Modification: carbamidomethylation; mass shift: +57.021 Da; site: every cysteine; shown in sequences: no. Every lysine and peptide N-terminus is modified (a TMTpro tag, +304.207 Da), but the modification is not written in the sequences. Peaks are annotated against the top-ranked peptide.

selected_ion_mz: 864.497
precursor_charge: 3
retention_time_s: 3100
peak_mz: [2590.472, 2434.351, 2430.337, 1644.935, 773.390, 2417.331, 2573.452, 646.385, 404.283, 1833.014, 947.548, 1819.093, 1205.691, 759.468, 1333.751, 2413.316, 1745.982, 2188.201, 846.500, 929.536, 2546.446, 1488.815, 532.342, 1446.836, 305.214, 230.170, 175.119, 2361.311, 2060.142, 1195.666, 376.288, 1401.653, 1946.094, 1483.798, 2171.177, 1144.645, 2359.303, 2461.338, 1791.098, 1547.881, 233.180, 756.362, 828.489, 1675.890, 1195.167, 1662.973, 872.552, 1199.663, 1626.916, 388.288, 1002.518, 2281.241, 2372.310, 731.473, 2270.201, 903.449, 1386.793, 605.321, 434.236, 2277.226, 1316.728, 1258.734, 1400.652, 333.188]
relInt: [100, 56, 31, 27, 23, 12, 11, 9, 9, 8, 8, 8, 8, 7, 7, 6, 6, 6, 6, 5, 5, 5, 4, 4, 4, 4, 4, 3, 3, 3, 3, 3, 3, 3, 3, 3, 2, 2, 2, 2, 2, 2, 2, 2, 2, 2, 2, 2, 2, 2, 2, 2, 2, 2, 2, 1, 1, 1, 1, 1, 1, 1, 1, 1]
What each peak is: y12 1644.94, y7 773.39, b3 646.39, b1 404.28, y14 1833.01, b6 947.55, b11 1819.09, y8 1205.69, b4 759.47, y9 1333.75, y13 1745.98, y17 2188.20, b5 846.50, b6-H2O 929.54, b2 532.34, y10 1446.84, whole tag 305.21, y1 175.12, y16 2060.14, a1 376.29, y15 1946.09, y17-NH3 2171.18, a11 1791.10, y11 1547.88, y7-NH3 756.36, b5-H2O 828.49, internal PTLQK 872.55, y12-H2O 1626.92, a4 731.47, b10 1386.79, y4 434.24, y9-NH3 1316.73, b9 1258.73, y3 333.19
Best hit: VQNLSTPTLQKPNQTSAR - secure
Molecular formula: C99[13C]14H193N29[15N]4O35; Monoisotopic mass: 2590.4688 Da; Backbone bonds with an ion: 14 of 17; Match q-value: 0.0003; Organism: Rattus norvegicus; Stretches of unproven order: P12-Q14, S16-A17

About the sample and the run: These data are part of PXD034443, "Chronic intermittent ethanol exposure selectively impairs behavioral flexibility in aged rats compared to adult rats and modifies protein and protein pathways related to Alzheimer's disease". The sample was taken from Rattus norvegicus. Conditions of this sample: material: hippocampus; time: young adult (8 weeks old at start); tmt mix: ethanol gavage and water gavage rats; fraction: 15. Digestion: trypsin. Acquisition was done on Q Exactive HF.